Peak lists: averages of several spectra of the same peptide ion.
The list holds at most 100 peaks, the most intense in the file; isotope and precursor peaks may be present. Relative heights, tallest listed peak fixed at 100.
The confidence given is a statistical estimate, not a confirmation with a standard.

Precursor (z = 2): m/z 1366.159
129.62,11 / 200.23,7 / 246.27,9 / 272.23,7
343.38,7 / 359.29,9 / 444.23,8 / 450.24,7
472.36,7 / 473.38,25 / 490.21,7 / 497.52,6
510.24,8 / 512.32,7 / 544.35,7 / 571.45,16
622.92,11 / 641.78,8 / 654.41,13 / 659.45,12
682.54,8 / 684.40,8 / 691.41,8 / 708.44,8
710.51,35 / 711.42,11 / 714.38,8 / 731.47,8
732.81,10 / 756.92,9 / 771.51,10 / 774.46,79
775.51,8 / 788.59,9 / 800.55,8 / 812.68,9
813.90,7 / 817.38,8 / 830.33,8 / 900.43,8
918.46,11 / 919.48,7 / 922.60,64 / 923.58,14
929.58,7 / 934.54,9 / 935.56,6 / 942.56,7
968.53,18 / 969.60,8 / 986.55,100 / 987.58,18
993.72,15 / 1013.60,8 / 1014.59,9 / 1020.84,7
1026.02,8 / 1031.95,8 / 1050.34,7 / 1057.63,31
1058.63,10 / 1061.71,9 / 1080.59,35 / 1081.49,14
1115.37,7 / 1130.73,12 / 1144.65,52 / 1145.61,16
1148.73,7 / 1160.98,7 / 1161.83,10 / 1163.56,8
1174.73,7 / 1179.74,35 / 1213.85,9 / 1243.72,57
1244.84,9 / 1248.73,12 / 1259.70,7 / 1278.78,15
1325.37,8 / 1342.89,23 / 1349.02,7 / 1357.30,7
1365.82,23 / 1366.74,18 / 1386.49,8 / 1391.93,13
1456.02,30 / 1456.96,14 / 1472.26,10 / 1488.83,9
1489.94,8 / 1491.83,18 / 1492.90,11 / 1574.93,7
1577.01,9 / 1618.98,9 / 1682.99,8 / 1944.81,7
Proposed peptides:
* NMITGAAQM[Oxidation]DGGILVVSAPDGPM[Oxidation]PQTK [firm]
Intensity explained: 41%
Order not fixed by the main ion series: N1-M2, T4-A7, Q8-M9, P19-D20, G21-M23, P24-K27
Assignments:
b2	246.27
b3	359.29
y4	473.38
b6-NH3	571.45
b7	659.45
y7	774.46
y7 M+1	775.51
b9	934.54
b9 M+1	935.56
y9-H2O	968.53
y9	986.55
y9 M+1	987.58
y10	1057.63
y10 M+1	1058.63
y11	1144.65
b12	1163.56
y12	1243.72
y12 M+1	1244.84
b13-NH3	1259.70
y13	1342.89
precursor-H2O++	1357.30
y14	1456.02
y14 M+1	1456.96
b15	1488.83
b15 M+1	1489.94
y17	1682.99

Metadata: Taxon: Zea mays. Fragmentation: HCD. Fragment tolerance: 0.5 m/z.